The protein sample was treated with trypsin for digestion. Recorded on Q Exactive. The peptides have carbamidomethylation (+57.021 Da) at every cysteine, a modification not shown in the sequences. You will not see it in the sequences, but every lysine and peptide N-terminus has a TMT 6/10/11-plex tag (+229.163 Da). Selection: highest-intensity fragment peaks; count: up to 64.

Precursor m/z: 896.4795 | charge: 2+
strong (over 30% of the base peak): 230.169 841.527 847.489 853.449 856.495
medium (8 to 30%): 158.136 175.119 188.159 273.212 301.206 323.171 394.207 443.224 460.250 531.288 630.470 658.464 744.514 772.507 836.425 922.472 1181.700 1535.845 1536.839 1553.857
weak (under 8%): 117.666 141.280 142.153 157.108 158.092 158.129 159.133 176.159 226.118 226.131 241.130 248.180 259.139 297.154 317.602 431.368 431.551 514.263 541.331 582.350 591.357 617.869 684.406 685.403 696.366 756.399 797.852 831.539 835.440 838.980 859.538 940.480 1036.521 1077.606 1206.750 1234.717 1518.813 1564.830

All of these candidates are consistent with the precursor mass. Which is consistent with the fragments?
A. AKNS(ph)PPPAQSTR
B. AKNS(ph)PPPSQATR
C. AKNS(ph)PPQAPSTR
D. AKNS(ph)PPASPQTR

C, which is AKNS(ph)PPQAPSTR. Per candidate, the matched b and y ions number 6 for A, 6 for B, 8 for C and 6 for D.

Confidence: 99%
Annotation:
mz,ion
157.11,y1-H2O
158.09,y1-NH3
175.12,y1
226.12,internal PQ
230.17,intact tag
259.14,y2-NH3
273.21,a1
297.15,internal PQA
301.21,b1
323.17,internal PPQ
394.21,internal PPQA
443.22,y4-NH3
460.25,y4
514.26,y5-NH3
531.29,y5
582.35,b7-H3PO4++
617.87,b8-H3PO4++
630.47,a2
658.46,b2
744.51,a3
756.40,y7
772.51,b3
835.44,y8-H2O
836.43,y8-NH3
841.53,b4-H3PO4
847.49,precursor-H3PO4++
853.45,y8
922.47,b4-NH3
1036.52,y10-H3PO4